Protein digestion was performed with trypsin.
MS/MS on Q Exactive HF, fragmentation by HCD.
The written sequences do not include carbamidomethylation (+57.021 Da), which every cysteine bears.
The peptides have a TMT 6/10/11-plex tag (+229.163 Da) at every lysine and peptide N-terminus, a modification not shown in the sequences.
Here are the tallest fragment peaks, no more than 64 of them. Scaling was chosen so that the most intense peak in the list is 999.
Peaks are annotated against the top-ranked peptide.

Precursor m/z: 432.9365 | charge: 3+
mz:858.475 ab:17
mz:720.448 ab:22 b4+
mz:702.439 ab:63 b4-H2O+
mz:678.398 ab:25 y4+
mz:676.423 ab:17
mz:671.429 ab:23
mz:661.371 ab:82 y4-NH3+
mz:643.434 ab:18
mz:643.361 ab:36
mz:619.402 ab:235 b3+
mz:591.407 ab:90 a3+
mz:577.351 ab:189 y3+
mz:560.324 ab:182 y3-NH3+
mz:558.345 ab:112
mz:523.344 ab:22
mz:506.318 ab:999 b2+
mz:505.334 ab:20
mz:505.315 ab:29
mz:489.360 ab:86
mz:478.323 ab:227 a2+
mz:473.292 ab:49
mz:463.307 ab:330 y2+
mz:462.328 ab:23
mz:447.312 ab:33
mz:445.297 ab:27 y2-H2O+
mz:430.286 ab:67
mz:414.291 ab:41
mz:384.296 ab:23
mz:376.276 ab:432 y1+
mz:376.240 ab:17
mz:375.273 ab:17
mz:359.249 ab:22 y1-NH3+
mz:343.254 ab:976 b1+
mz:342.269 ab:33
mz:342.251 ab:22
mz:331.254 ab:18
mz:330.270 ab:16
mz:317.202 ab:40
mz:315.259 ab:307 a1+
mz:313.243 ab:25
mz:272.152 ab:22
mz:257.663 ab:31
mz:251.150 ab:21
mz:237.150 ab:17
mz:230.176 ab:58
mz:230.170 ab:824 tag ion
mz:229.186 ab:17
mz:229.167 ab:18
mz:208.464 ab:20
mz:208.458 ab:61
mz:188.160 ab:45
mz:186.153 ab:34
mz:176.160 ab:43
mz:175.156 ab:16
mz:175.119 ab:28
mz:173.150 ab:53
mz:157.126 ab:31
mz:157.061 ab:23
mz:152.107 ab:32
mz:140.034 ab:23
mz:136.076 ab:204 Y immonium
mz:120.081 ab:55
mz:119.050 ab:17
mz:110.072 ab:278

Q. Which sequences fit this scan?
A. {"LYLTNSK": "high"}

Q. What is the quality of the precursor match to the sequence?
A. A theoretical m/z of 432.9358 puts the error at +1.7 ppm.

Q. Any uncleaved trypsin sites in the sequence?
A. No missed cleavages.

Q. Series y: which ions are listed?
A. y1, y2, y3 and y4.

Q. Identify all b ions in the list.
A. b1, b2, b3 and b4.